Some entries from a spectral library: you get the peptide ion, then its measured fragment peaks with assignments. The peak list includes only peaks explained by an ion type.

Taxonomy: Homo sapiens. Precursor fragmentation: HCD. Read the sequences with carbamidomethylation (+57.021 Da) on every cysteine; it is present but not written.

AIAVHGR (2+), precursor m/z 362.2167
<peaks>
110.071(7) <Imm-H>
157.133(58) <a2>
175.119(9) <y1>
185.128(23) <b2>
195.088(1) <internal HG>
232.140(8) <y2>
234.637(6) <y4 2+>
256.165(10) <b3>
270.156(12) <y5 2+>
308.172(4) <internal AVH>
326.698(6) <y6 2+>
352.174(5) <y3-NH3>
369.199(30) <y3>
468.267(25) <y4>
522.277(6) <y5-NH3>
539.304(100) <y5>
652.393(3) <y6>
</peaks>
Probability: 0.99

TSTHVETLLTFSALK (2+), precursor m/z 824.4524
<peaks>
110.071(18) <Imm-H>
120.081(32) <Imm-F>
129.102(12) <y1-H2O>
130.086(9) <y1-NH3>
147.113(17) <y1>
260.198(17) <y2>
331.237(10) <y3>
338.181(10) <internal THV>
399.201(11) <a4>
409.185(12) <b4-H2O>
418.269(11) <y4>
427.195(53) <b4>
498.270(12) <a5>
526.261(53) <b5>
565.334(12) <y5>
655.304(15) <b6>
666.385(16) <y6>
679.887(52) <y12 2+>
730.410(13) <y13 2+>
756.341(9) <b7>
779.466(12) <y7>
851.416(12) <b8-H2O>
869.437(13) <b8>
982.513(16) <b9>
993.593(18) <y9>
1065.561(12) <b10-H2O>
1083.573(11) <b10>
1122.637(100) <y10>
1212.628(12) <b11-H2O>
1221.707(49) <y11>
</peaks>
Probability: 0.99